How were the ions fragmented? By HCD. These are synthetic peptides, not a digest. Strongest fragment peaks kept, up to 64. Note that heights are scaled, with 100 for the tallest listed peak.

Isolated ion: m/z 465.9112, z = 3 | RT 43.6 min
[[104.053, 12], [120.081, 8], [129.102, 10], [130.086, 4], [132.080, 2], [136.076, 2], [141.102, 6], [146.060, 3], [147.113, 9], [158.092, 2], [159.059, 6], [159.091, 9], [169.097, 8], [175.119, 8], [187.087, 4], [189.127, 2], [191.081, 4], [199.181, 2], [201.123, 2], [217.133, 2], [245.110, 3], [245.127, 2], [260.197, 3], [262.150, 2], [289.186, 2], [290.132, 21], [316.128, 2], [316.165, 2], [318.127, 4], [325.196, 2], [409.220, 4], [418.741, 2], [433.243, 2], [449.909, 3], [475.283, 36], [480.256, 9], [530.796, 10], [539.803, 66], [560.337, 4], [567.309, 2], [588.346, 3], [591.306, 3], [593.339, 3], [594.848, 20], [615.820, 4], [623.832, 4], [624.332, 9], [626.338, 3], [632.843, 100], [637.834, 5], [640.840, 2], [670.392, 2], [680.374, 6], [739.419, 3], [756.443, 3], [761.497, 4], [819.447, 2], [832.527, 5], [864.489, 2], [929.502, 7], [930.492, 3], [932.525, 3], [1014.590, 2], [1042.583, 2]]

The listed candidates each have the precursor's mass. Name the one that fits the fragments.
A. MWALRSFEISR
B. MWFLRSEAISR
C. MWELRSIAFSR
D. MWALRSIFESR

C, MWELRSIAFSR. Count of matched b and y ions: 5 for A, 5 for B, 11 for C and 5 for D.

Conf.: 99%
Fragment matches: 175.119 y1 | 262.150 y2 | 409.220 y3 | 480.256 y4 | 593.339 y5 | 680.374 y6 | 418.741 y7(2+) | 475.283 y8(2+) | 539.803 y9(2+) | 632.843 y10(2+) | 318.127 b2 | 158.092 y1-NH3 | 245.127 y2-NH3 | 819.447 y7-NH3 | 932.525 y8-NH3 | 530.796 y9-H2O(2+) | 623.832 y10-H2O(2+) | 624.332 y10-NH3(2+) | 290.132 a2 | 201.123 int SI | 316.128 int WE | 104.053 imm M | 120.081 imm F | 159.091 imm W